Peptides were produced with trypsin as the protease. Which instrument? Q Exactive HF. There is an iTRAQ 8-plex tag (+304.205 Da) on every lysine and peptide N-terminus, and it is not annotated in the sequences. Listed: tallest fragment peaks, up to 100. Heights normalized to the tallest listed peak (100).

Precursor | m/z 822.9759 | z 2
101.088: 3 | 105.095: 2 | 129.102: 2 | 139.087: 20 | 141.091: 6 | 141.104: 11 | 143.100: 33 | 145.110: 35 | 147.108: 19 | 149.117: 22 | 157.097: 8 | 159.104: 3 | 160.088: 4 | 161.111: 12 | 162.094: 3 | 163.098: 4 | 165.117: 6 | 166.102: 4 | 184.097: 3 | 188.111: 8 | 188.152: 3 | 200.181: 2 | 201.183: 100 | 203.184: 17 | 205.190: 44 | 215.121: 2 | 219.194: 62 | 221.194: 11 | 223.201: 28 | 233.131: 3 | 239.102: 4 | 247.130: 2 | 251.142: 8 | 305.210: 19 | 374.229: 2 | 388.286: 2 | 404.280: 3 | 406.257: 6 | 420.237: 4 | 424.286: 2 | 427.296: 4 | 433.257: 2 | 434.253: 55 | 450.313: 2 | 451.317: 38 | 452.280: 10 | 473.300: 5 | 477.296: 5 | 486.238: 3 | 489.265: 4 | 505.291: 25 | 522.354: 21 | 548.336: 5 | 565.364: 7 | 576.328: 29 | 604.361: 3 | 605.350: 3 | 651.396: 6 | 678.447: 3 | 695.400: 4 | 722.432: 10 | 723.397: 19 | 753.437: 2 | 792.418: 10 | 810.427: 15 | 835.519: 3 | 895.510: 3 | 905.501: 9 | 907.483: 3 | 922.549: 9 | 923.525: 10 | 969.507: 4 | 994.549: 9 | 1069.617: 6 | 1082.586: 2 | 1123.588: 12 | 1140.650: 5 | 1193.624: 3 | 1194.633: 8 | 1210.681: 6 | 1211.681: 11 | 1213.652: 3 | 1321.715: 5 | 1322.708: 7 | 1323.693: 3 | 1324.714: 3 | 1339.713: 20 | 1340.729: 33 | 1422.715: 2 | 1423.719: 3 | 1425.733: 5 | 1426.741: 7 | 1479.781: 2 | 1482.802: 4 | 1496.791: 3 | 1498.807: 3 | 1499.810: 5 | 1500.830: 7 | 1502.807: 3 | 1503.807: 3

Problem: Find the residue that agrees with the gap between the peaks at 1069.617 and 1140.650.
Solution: The difference is 71.033, which corresponds to alanine (A), residue mass 71.037.

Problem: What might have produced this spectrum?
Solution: {"EAAFSLAEAK": "99%"}

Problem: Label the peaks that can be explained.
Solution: tag ion 305.21; a1 406.26; b1 434.25; y1 451.32; a2 477.30; b2 505.29; y2 522.35; a3 548.34; b3 576.33; y3 651.40; a4 695.40; y4 722.43; b4 723.40; b5-H2O 792.42; b5 810.43; y5 835.52; b6-H2O 905.50; y6 922.55; b7 994.55; y7 1069.62; b8 1123.59; y8 1140.65; b9 1194.63; y9 1211.68

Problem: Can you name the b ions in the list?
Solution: b1, b2, b3, b4, b5, b7, b8 and b9.

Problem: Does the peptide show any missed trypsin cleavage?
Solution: None were missed.

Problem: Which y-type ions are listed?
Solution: y1, y2, y3, y4, y5, y6, y7, y8 and y9.